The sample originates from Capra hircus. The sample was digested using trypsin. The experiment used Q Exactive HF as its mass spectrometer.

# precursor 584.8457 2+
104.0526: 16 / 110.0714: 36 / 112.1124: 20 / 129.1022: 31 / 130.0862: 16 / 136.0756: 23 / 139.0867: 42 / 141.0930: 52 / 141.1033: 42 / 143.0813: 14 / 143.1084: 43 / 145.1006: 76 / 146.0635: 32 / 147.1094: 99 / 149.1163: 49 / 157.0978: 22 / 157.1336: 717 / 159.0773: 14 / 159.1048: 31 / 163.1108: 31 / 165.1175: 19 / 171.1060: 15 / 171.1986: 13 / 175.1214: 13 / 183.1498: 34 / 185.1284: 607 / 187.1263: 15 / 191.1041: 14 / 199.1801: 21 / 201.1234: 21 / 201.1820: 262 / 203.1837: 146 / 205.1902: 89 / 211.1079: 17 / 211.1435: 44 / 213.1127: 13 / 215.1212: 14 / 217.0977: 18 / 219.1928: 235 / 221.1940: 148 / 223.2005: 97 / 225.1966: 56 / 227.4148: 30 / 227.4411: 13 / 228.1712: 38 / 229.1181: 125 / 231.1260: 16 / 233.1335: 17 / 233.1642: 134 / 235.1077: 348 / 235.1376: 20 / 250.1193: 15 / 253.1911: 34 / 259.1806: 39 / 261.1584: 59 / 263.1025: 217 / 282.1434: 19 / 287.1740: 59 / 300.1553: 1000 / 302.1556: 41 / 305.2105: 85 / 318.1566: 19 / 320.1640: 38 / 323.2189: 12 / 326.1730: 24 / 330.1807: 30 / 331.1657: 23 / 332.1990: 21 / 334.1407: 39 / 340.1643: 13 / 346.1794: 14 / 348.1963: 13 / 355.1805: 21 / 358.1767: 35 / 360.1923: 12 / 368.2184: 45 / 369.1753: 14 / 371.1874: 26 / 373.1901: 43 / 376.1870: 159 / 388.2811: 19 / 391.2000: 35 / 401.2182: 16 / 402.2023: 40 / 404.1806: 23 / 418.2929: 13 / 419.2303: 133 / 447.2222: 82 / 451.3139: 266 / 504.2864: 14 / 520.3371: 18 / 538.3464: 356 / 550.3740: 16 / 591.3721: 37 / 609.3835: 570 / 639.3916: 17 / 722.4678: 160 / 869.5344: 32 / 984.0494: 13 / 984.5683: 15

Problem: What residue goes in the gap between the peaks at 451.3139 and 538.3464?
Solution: A residue mass of 87.0320, that of serine (S), matches the observed gap of 87.0325.

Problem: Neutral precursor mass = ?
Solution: 1167.677 Da, where the mass equals 2 times (m/z − 1.00728).

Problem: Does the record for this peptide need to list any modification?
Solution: Yes, as follows: an iTRAQ 8-plex tag on K8.

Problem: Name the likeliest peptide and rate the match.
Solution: ALDFIASK[iTRAQ8plex]
Probability correct: 99%

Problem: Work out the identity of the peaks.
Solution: b3 = 300.1553, a2 = 157.1336, b2 = 185.1284, y3 = 609.3835, y2 = 538.3464, DF-CO internal = 235.1077, y1 = 451.3139, DF internal = 263.1025, y4 = 722.4678, LDF internal = 376.1870, FI-CO internal = 233.1642, a4 = 419.2303, LD internal = 229.1181, intact tag = 305.2105, b4 = 447.2222, FI internal = 261.1584, y3-H2O = 591.3721, y5 = 869.5344, LD-CO internal = 201.1234, b3-H2O = 282.1434, y2-H2O = 520.3371, y6 = 984.5683, AS internal = 159.0773

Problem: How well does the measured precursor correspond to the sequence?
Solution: The deviation from the calculated m/z of 584.8476 is -3.2 ppm.

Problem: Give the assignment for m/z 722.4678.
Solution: m/z 722.4678 is identified as y4, representing the last 4 residues (IASK), charge 1+.

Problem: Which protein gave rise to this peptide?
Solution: Actinin alpha 4 (A0A8C2RD35), residues 31 to 38 (not unique: other genes encoding it, 11).